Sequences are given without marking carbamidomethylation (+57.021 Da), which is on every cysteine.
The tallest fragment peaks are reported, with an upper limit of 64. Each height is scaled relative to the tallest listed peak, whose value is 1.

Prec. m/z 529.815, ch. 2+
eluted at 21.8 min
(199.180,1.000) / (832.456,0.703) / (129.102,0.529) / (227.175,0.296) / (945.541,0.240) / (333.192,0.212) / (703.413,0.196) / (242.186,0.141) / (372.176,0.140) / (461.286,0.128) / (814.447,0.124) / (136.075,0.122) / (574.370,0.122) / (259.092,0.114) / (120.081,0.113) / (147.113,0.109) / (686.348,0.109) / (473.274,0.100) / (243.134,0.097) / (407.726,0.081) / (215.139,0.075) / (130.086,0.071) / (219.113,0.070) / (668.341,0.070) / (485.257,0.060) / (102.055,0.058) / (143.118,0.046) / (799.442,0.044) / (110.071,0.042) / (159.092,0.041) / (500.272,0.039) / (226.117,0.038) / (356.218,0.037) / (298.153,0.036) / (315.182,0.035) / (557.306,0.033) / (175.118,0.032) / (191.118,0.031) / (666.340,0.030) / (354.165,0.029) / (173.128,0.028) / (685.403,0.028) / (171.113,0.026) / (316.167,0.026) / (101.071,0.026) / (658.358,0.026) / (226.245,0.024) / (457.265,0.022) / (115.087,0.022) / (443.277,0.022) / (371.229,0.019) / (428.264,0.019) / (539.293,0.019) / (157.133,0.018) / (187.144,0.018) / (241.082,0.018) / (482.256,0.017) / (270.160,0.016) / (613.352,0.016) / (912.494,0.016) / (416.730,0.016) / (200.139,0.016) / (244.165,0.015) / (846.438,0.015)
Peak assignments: 147.113 y1 +K; 333.192 y2 +W; 461.286 y3 +K; 574.370 y4 +L; 703.413 y5 +E; 832.456 y6 +E; 416.730 y6²⁺; 945.541 y7 +L; 473.274 y7²⁺; 227.175 b2 +LL; 356.218 b3 +E; 485.257 b4 +E; 129.102 y1-H2O; 130.086 y1-NH3; 315.182 y2-H2O; 316.167 y2-NH3; 443.277 y3-H2O; 685.403 y5-H2O; 814.447 y6-H2O; 407.726 y6-H2O²⁺; 199.180 a2; 457.265 a4; 215.139 int. LE-CO; 241.082 int. EE-H2O; 242.186 int. LK; 243.134 int. LE; 259.092 int. EE; 354.165 int. LEE-H2O; 371.229 int. ELK; 372.176 int. LEE; 428.264 int. LKW; 500.272 int. EELK; 557.306 int. ELKW; 102.055 imm E; 159.092 imm W
Rank 1: LLEELKWK (99%)
Modifications: none; Explained intensity: 82%; Bond coverage: 7 of 7; Order taken from the database: none

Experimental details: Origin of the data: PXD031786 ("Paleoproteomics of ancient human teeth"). Taxonomy: Homo sapiens. Proteins briefly migrated on SDS-PAGE, excised as a single band, cysteines alkylated, trypsin digested; label-free shotgun LC-MS/MS on an Orbitrap Exploris 480. Digestion protease: trypsin. These spectra were measured on Orbitrap Exploris 480.